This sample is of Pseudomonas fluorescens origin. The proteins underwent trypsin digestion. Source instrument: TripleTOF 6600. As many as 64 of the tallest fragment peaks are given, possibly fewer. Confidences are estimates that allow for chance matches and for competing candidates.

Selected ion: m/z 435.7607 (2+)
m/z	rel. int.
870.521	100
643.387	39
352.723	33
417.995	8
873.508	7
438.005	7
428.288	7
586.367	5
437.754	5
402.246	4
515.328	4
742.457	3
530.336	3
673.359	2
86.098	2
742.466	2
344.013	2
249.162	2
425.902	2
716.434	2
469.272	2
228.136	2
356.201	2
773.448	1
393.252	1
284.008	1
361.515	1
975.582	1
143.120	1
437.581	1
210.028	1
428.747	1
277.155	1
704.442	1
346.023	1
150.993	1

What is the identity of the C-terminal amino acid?
R, that is, arginine.

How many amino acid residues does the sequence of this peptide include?
Peptide length = 9 residues.

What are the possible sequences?
GAVGALVQR
Confidence in the match: confident, 99%

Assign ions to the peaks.
imm L/I at 86.098, b_3 at 228.136, y_3 at 402.246, b_6 at 469.272, y_4 at 515.328, y_5 at 586.367, y_6 at 643.387, y_7 at 742.457, parent at 870.521

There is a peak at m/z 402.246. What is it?
The ion y_3 accounts for m/z 402.246: the last 3 residues (VQR), charge 1+.

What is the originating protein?
UDP-N-acetylmuramoyl-tripeptide--D-alanyl-D-alanine ligase (murF, C3KCS6), residues 62 to 70.

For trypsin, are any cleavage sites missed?
Missed sites: 0.